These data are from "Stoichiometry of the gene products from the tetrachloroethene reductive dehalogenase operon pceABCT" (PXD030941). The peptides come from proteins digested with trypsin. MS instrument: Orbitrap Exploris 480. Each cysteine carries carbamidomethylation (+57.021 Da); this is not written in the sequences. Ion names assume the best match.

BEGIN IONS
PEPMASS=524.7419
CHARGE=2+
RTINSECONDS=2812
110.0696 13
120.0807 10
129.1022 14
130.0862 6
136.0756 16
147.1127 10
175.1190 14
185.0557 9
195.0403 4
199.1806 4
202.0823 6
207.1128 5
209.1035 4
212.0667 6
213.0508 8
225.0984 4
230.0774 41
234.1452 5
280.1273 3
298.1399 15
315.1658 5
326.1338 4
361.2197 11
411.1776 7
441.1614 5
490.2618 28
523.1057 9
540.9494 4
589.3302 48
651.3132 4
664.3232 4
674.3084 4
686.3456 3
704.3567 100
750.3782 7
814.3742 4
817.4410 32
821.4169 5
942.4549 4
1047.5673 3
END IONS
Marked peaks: 175.1190 = y1 | 651.3132 = y5 | 814.3742 = y6 | 750.3782 = y6-CH4SO | 821.4169 = y7-CH4SO | 207.1128 = a2 | 136.0756 = Imm-Y
Putative IDs:
1. YAYSIM(ox)ER (likely)